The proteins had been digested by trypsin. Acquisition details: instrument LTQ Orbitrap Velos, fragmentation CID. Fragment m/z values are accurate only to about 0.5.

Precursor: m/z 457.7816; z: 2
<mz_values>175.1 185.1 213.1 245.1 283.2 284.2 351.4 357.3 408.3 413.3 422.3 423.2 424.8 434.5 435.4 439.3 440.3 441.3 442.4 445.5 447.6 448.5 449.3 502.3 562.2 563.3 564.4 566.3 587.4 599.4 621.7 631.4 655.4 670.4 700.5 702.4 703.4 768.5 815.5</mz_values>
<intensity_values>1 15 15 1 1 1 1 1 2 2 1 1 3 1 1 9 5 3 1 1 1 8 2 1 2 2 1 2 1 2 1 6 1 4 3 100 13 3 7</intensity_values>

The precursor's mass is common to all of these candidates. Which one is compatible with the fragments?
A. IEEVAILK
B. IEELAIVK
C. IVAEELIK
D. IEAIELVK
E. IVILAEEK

Answer C: IVAEELIK. Number of matched b and y ions: 2 for A, 1 for B, 9 for C, 2 for D and 5 for E.

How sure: very high, 98%
Annotated peaks: 185.1 is a2, 213.1 is b2, 631.4 is y5, 702.4 is y6, 703.4 is y6+i, 768.5 is b7